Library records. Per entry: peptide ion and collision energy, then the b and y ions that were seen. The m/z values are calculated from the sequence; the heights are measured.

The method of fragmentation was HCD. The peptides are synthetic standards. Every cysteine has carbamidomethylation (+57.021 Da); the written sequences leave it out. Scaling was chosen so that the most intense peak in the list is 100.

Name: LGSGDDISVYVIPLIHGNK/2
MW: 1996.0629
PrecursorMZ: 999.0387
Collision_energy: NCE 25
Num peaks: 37
147.113 1 y1+
171.113 1 b2+
258.145 1 b3+
261.156 2 y2+
315.166 1 b4+
318.177 11 y3+
430.193 8 b5+
455.236 25 y4+
545.220 22 b6+
568.320 8 y5+
658.304 16 b7+
670.390 1 y12++
681.404 2 y6+
726.932 1 y13++
745.336 6 b8+
778.457 100 y7+
784.446 2 y14++
841.959 1 y15++
844.405 12 b9+
870.470 2 y16++
891.541 42 y8+
913.986 6 y17++
925.986 2 b18++
942.497 5 y18++
990.609 25 y9+
1007.468 10 b10+
1106.536 16 b11+
1153.673 67 y10+
1219.620 15 b12+
1252.741 20 y11+
1316.673 1 b13+
1339.773 52 y12+
1429.757 1 b14+
1452.857 9 y13+
1542.841 2 b15+
1567.884 5 y14+
1679.900 3 b16+

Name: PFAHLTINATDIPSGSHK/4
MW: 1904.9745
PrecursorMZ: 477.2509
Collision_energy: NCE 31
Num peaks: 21
147.113 13 y1+
245.128 6 b2+
284.172 7 y2+
306.659 54 y6++
334.182 5 b6++
390.724 4 b7++
428.225 12 y4+
447.745 43 b8++
453.224 10 b4+
483.264 29 b9++
515.257 35 y5+
533.788 3 b10++
591.301 28 b11++
612.310 100 y6+
667.356 14 b6+
725.394 4 y7+
780.440 12 b7+
840.421 6 y8+
894.483 9 b8+
965.520 6 b9+
1181.595 8 b11+

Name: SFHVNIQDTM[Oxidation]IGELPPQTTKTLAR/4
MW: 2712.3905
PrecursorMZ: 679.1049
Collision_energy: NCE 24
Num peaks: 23
175.119 6 y1+
235.108 3 b2+
371.552 3 y10+++
372.167 4 b3+
413.714 3 b7++
471.227 6 b8++
471.235 6 b4+
521.751 9 b9++
556.825 82 y10++
557.975 10 y15+++
595.269 18 b10++
613.367 17 y11++
651.811 9 b11++
677.888 20 y12++
698.362 10 b6+
706.399 100 y13++
744.843 5 b13++
762.941 28 y14++
826.421 14 b7+
941.448 9 b8+
944.496 5 y17++
1042.495 3 b9+
1189.531 10 b10+

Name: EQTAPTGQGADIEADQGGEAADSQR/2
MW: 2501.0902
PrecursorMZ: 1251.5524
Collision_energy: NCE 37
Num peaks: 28
175.119 23 y1+
258.108 21 b2+
303.178 9 y2+
359.156 13 b3+
390.210 100 y3+
430.193 3 b4+
505.237 20 y4+
576.274 19 y5+
647.311 36 y6+
685.315 1 b7+
776.353 8 y7+
813.374 1 b8+
833.375 16 y8+
870.395 2 b9+
890.396 41 y9+
941.432 2 b10+
1018.455 53 y10+
1036.959 4 y21++
1056.459 2 b11+
1133.482 26 y11+
1204.519 36 y12+
1333.562 31 y13+
1446.646 22 y14+
1561.672 11 y15+
1632.710 5 y16+
1689.731 17 y17+
1874.811 3 y19+
1975.859 1 y20+

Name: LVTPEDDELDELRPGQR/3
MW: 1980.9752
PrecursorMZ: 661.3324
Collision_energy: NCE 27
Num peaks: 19
175.119 1 y1+
213.160 36 b2+
314.207 16 b3+
363.722 3 y6++
428.243 3 y7++
457.252 2 y4+
485.757 1 y8++
542.299 2 y9++
606.820 5 y10++
613.353 1 y5+
655.330 19 b6+
664.334 7 y11++
721.847 10 y12++
726.437 1 y6+
786.368 11 y13++
834.895 100 y14++
855.480 2 y7+
885.419 72 y15++
934.953 5 y16++

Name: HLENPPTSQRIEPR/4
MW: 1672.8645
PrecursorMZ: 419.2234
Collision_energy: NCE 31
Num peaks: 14
175.119 8 y1+
251.150 39 b2+
272.172 69 y2+
361.868 3 y9+++
380.193 11 b3+
394.219 13 y10+++
399.733 1 y6++
401.214 1 y3+
443.249 13 y7++
493.773 37 y8++
494.236 40 b4+
514.298 3 y4+
542.299 100 y9++
590.825 5 y10++

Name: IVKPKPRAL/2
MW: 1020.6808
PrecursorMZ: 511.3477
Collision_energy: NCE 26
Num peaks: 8
213.160 6 b2+
341.255 2 b3+
405.271 59 y7++
454.806 12 y8++
456.293 4 y4+
584.388 2 y5+
681.441 100 y6+
809.536 14 y7+

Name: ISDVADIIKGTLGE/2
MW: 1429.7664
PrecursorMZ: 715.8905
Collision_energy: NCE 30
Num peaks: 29
148.060 15 y1+
201.123 29 b2+
205.082 32 y2+
316.150 100 b3+
318.166 10 y3+
415.219 17 b4+
415.753 1 y8++
419.214 1 y4+
476.235 5 y5+
486.256 8 b5+
506.787 1 b10++
557.311 1 b11++
558.319 1 y11++
601.283 17 b6+
604.330 37 y6+
714.367 9 b7+
717.414 30 y7+
827.451 3 b8+
830.498 12 y8+
945.525 28 y9+
955.546 1 b9+
1012.567 1 b10+
1016.562 39 y10+
1113.615 6 b11+
1115.631 6 y11+
1226.699 1 b12+
1230.658 9 y12+
1283.721 1 b13+
1317.690 8 y13+

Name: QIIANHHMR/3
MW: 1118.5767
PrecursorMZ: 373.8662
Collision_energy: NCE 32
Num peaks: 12
175.119 91 y1+
222.113 27 y3++
242.150 2 b2+
290.642 49 y4++
306.159 46 y2+
347.664 21 y5++
383.182 45 y6++
439.724 15 y7++
443.218 100 y3+
580.277 25 y4+
694.320 17 y5+
765.357 19 y6+

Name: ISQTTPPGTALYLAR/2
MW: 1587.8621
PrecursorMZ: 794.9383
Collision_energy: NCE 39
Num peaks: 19
175.119 11 y1+
201.123 4 b2+
246.156 3 y2+
329.182 2 b3+
359.240 4 y3+
430.230 2 b4+
481.277 7 y9++
522.303 8 y4+
529.803 16 y10++
531.277 1 b5+
635.388 6 y5+
706.425 6 y6+
807.472 5 y7+
864.494 14 y8+
961.547 37 y9+
1058.599 100 y10+
1159.647 10 y11+
1260.695 10 y12+
1388.753 1 y13+

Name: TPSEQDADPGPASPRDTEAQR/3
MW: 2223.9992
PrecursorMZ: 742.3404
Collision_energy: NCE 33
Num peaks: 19
175.119 5 y1+
199.108 4 b2+
286.140 2 b3+
374.215 3 y3+
415.182 2 b4+
486.746 1 y8++
530.263 1 y9++
543.241 1 b5+
604.305 2 y5+
614.307 2 y11++
642.818 3 y12++
691.345 100 y13++
748.858 3 y14++
784.377 6 y15++
841.890 9 y16++
844.332 5 b8+
905.919 7 y17++
970.441 4 y18++
1013.957 8 y19++

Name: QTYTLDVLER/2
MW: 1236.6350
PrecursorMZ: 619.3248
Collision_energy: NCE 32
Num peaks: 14
175.119 29 y1+
230.114 19 b2+
304.162 16 y2+
393.177 3 b3+
417.246 25 y3+
423.240 1 y7++
494.225 2 b4+
504.772 1 y8++
516.314 58 y4+
631.341 100 y5+
744.425 66 y6+
845.473 75 y7+
1008.536 85 y8+
1109.584 14 y9+

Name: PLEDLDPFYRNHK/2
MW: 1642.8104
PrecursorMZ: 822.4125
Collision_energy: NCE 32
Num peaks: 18
147.113 4 y1+
211.144 21 b2+
340.187 12 b3+
398.215 4 y3+
455.214 26 b4+
481.254 8 y7++
568.298 7 b5+
683.325 32 b6+
717.344 8 y11++
749.360 4 b12++
773.886 3 y12++
864.448 4 y6+
961.500 100 y7+
1076.527 14 y8+
1189.611 7 y9+
1304.638 7 y10+
1360.653 3 b11+
1433.681 8 y11+